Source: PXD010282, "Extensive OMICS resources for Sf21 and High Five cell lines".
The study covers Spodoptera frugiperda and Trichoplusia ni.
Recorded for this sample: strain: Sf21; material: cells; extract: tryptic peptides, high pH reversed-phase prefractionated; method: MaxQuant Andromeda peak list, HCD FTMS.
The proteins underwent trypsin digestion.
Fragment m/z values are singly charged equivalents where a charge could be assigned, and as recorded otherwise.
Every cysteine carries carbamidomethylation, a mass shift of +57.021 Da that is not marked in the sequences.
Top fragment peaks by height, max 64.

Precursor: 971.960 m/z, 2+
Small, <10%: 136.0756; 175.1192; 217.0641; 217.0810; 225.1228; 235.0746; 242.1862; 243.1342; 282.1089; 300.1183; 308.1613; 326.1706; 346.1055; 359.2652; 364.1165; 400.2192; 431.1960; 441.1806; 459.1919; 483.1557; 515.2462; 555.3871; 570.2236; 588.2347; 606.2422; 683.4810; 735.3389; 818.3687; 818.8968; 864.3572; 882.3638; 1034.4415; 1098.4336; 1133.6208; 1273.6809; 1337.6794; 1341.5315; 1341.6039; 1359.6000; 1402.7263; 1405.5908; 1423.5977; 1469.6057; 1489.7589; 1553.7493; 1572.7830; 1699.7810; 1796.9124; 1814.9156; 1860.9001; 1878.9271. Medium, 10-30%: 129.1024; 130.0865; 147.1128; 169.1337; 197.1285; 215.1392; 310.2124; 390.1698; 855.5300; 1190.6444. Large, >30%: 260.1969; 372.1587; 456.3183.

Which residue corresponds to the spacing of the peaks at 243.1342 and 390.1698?
The difference is 147.0356, which corresponds to methionine (M) with oxidation, residue mass 147.0354.

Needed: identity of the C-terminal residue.
Lysine (K).

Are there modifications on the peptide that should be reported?
Yes. To be listed: oxidation on M3 and oxidation on M6.

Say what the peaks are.
129.1024: y1-H2O | 130.0865: y1-NH3 | 136.0756: Imm-Y | 147.1128: y1 | 169.1337: int(VP-CO) | 197.1285: int(VP) | 215.1392: a2 | 217.0641: int(M[Oxidation]S-H2O) | 217.0810: int(SE) | 225.1228: b2-H2O | 235.0746: int(M[Oxidation]S) | 242.1862: y2-H2O | 243.1342: b2 | 260.1969: y2 | 310.2124: int(PVI) | 326.1706: b3-CH4SO | 346.1055: int(M[Oxidation]SE-H2O) | 359.2652: y3 | 364.1165: int(M[Oxidation]SE) | 372.1587: b3-H2O | 390.1698: b3 | 400.2192: int(GDKV) | 456.3183: y4 | 459.1919: b4-H2O | 483.1557: int(M[Oxidation]GYD) | 555.3871: y5 | 588.2347: b5-H2O | 606.2422: b5 | 683.4810: y6 | 855.5300: y8 | 1133.6208: y10 | 1190.6444: y11 | 1273.6809: y12-CH4SO | 1337.6794: y12 | 1402.7263: y13-CH4SO | 1423.5977: b13-CH4SO | 1469.6057: b13-H2O | 1489.7589: y14-CH4SO | 1553.7493: y14

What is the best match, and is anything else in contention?
1. ELM[Oxidation]SEM[Oxidation]GYDGDKVPVIK - very high

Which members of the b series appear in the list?
b2, b3 and b5.

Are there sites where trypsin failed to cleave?
The chain stayed uncut after K12, which makes 1.

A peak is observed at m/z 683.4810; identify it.
m/z 683.4810 is y6: the last 6 residues (KVPVIK), charge 1+.

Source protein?
Elongation factor Tu (LOC118266754, A0A2H1X2I4, Spodoptera frugiperda), residues 202 to 218.